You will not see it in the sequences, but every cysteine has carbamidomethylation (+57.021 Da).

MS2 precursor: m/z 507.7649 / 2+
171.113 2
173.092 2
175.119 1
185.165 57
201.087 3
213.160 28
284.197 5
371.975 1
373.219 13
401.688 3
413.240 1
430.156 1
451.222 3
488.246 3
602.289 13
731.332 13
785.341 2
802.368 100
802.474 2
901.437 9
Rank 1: LVAENDPTR
Chance of being right: 0.99
Formula: C42H71N13O16 | Monoisotopic mass: 1013.5142 Da | Mass error: +1.1 ppm | Backbone bonds with an ion: 7 of 8 | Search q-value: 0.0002 | Source protein: Peptidylprolyl isomerase cyp7 (cyp7, O42941) | Species: Schizosaccharomyces pombe | Order taken from the database: P7-T8
Fragment annotation: 175.119: y(1)+ +R; 373.219: y(3)+ +PT; 488.246: y(4)+ +D; 602.289: y(5)+ +N; 731.332: y(6)+ +E; 802.368: y(7)+ +A; 401.688: y(7)++; 901.437: y(8)+ +V; 451.222: y(8)++; 213.160: b(2)+ +LV; 284.197: b(3)+ +A; 413.240: b(4)+ +E; 785.341: y(7)-NH3+; 185.165: a(2)+; 171.113: int VA; 173.092: int AE-CO; 201.087: int AE; 430.156: int AEND

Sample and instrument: The sample material stems from Schizosaccharomyces pombe. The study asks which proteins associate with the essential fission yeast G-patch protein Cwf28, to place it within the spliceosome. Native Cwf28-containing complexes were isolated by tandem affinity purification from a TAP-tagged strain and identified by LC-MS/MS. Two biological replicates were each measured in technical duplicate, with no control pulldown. Sample details: strain: h- cwf28-TAP::KanMX4; genotype: Cwf28 C-terminally TAP-tagged; material: tandem affinity purification eluate from cells; treatment: bait: Cwf28-TAP; medium: YE + 5S, 32 °C; extract: tandem affinity purification, tryptic digest. Proteins were proteolysed with trypsin. These are HCD spectra acquired on LTQ Orbitrap Elite.